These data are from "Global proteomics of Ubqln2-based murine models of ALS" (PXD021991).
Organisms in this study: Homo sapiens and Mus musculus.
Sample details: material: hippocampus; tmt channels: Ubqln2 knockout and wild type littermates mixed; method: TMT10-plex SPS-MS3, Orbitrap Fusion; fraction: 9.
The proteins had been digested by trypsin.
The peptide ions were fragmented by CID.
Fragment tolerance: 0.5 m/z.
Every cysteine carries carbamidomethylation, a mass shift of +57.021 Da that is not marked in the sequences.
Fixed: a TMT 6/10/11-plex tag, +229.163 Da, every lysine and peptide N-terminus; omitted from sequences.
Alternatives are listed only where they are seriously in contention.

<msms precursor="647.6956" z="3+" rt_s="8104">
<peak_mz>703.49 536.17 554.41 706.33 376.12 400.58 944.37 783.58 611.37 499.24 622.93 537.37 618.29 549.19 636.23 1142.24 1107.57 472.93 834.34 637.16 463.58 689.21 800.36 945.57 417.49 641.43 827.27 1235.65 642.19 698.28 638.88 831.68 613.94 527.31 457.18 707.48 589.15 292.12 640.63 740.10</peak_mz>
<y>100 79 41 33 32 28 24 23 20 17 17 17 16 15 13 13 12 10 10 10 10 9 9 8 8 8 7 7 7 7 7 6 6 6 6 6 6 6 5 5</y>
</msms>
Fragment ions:
  376.12 y1 +K
  536.17 y2 +C
  706.33 y4 +GI
  834.34 y5 +Q
  800.36 y12++
  527.31 b3 +LIA
  944.37 b7
  472.93 b7++
  1107.57 b8 +Y
  554.41 b8++
  1235.65 b9 +Q
  618.29 b9++
  703.49 b11++ +GI
  783.58 b12++ +C
  689.21 y4-NH3
  463.58 b7-H2O++
  499.24 a3 or y6++
  707.48 y4 isotope
  945.57 b7 isotope
Matches:
1. LIACGSLYQGICK - 99%
Modified residues: only the fixed ones
Backbone bonds with an ion: 7 of 12
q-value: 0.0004
Residues the ladder does not order: I2-A3, C4-L7, G10-I11